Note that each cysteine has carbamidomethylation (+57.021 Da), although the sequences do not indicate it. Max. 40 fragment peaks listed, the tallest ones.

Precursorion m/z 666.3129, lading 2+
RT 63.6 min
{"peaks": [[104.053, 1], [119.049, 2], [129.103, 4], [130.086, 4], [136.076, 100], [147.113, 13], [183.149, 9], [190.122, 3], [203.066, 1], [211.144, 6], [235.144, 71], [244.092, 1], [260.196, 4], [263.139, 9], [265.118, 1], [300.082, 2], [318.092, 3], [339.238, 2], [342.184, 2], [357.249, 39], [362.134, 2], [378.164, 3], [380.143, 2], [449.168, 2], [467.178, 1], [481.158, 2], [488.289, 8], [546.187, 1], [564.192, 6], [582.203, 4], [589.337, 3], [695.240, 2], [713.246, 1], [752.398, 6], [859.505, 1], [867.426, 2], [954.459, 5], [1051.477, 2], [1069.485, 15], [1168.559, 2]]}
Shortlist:
  YVDSDYTMPIK | 99%
Intensity explained: 93%; Precursor neutral mass: 1330.611 Da; Order taken from the database: none
Annotation: imm(M) = 104.053; y1-H2O = 129.103; y1-NH3 = 130.086; imm(Y) = 136.076; y1 = 147.113; int. PI-CO = 183.149; int. DS = 203.066; int. PI = 211.144; a2 = 235.144; y2 = 260.196; b2 = 263.139; int. YT = 265.118; int. DSD-H2O = 300.082; int. DSD = 318.092; y3-H2O = 339.238; int. MPI = 342.184; y3 = 357.249; int. DYT-H2O = 362.134; b3 = 378.164; int. DYT = 380.143; int. SDYT = 467.178; int. DSDY = 481.158; y4 = 488.289; y5 = 589.337; y6 = 752.398; y7 = 867.426; y8 = 954.459; y9-H2O = 1051.477; y9 = 1069.485; y10 = 1168.559

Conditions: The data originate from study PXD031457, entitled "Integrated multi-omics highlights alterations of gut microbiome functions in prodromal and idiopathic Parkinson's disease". The sample: organism: human gut metagenome; material: feces. Proteolysis: trypsin. Recorded on Q Exactive HF.